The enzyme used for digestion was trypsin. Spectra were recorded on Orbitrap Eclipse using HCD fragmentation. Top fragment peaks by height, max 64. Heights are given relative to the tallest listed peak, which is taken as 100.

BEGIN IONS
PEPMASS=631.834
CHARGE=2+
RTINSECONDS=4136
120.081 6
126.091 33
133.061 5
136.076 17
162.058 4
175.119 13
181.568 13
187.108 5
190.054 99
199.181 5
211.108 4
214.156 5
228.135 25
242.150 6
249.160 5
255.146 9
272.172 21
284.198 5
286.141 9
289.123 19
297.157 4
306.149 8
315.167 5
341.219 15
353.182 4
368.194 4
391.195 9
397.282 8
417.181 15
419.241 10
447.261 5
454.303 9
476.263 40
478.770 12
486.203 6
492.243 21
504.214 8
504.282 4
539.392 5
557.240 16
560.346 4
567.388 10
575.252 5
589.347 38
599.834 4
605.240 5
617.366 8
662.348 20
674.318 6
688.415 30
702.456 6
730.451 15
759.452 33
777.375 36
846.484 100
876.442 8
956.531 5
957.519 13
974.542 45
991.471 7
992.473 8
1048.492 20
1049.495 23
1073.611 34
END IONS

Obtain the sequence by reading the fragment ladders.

The precursor has m/z 631.834 and charge 2+, which gives a neutral mass of 1261.653 Da.

y series read C-terminus first; origin at water plus a proton (19.018):
y1 175.119: +156.101 = R
y2 272.172: +97.053 = P
y3 419.241: +147.069 = F
y4 476.263: +57.022 = G
y5 589.347: +113.084 = L/I
y6 688.415: +99.068 = V
y7 759.452: +71.037 = A
y8 846.484: +87.032 = S
y9 974.542: +128.058 = Q
y10 1073.611: +99.069 = V
Subtracting the last y ion from MH+: 189.05 = M(+15.99) with the terminal +42.01

Take a proton (1.007) as the start and read the b series from the N-terminus:
b1 190.054: +189.047 = M(+15.99) with the terminal +42.01
b2 289.123: +99.069 = V
b3 417.181: +128.058 = Q
b4 504.214: +87.033 = S
b5 575.252: +71.038 = A
b6 674.318: +99.066 = V

So the match is [Acetyl]-M[Oxidation]VQSAVLGFPR, and its mass works out to 1261.649 Da. Caveat: nothing in these steps tells L from I.

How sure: 0.99
Matched peaks:
- 846.484: y8
- 190.054: b1
- 974.542: y9
- 476.263: y4
- 589.347: y5
- 1073.611: y10
- 759.452: y7
- 688.415: y6
- 228.135: int. VQ
- 272.172: y2
- 289.123: b2
- 557.240: b5-H2O
- 341.219: int. AVLG
- 417.181: b3
- 175.119: y1
- 957.519: y9-NH3
- 478.770: y9-H2O^2
- 419.241: y3
- 255.146: y2-NH3
- 504.214: b4
- 120.081: imm(F)
- 486.203: b4-H2O
- 674.318: b6
- 575.252: b5
- 284.198: int. AVL
- 956.531: y9-H2O
- 315.167: int. VQS
- 353.182: b3-CH4SO
- 599.834: parent-CH4SO^2
- 162.058: a1
- 297.157: int. VQS-H2O